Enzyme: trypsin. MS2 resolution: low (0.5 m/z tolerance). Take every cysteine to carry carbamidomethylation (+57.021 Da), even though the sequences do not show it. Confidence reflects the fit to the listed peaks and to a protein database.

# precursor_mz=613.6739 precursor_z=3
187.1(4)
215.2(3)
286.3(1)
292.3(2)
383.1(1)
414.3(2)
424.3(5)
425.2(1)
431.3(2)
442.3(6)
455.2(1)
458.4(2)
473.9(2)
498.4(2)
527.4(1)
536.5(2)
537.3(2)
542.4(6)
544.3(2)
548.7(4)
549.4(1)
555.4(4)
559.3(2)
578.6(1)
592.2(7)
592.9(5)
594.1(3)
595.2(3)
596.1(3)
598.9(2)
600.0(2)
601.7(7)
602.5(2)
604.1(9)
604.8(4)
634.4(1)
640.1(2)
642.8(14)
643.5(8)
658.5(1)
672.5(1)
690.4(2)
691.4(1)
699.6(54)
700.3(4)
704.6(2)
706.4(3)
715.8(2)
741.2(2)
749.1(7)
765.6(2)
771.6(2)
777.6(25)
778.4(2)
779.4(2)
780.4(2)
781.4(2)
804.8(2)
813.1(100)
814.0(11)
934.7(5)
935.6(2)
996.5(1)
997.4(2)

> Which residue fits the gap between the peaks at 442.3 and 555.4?
Gap: 113.1 | Match: leucine or isoleucine (L/I) | Residue mass: 113.1

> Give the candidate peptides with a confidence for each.
TLAGVITSTTNHVIAANR - confident

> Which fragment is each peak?
y16^2 (813.1), y13^2 (699.6), y15^2 (777.6), y12^2 (642.8), y6 (643.5), y14^2 (749.1), b5 (442.3), b5-18 (424.3), a2 (187.1), b6 (555.4), b2 (215.2), y5 (544.3), b12^2 (598.9), y9^2 (498.4), b5-18 13C (425.2)

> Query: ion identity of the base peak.
The signal at m/z 813.1 corresponds to y16^2, namely the last 16 residues (AGVITSTTNHVIAANR), charge 2+.

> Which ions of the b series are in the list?
b2, b5, b6 and b12.

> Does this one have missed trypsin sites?
None present.

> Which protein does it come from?
G-protein coupled receptors family 3 profile domain-containing protein (A0A8W8K829), residues 117 to 134.